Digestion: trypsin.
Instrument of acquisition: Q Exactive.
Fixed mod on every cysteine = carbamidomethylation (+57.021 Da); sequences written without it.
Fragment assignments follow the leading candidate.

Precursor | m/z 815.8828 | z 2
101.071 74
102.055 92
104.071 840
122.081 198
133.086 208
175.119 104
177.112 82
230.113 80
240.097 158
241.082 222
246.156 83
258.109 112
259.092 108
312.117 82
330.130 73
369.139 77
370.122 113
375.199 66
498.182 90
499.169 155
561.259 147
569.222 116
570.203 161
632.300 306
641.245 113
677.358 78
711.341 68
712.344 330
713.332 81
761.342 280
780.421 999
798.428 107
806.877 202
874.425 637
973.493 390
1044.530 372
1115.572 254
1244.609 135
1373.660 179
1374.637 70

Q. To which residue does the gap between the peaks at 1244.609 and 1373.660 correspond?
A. Measured gap 129.051 versus residue mass 129.043: a match to glutamate (E).

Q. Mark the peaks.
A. 175.119 y1 | 246.156 y2 | 375.199 y3 | 561.259 y5 | 632.300 y6 | 761.342 y7 | 874.425 y8 | 973.493 y9 | 1044.530 y10 | 1115.572 y11 | 1244.609 y12 | 1373.660 y13 | 258.109 b2 | 240.097 b2-H2O | 241.082 b2-NH3 | 369.139 b3-H2O | 370.122 b3-NH3 | 498.182 b4-H2O | 499.169 b4-NH3 | 569.222 b5-H2O | 570.203 b5-NH3 | 641.245 b6-NH3 | 101.071 a1 | 230.113 a2 | 806.877 precursor-H2O^2 | 259.092 int(EE) | 312.117 int(EEA-H2O) | 330.130 int(EEA) | 102.055 Imm-E

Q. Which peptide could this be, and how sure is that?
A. QEEEAAVLEAGEEAR, probability 99%

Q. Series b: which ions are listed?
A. b2.

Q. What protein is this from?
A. Myosin-14 (Myh14, Q6URW6), residues 1401 to 1415.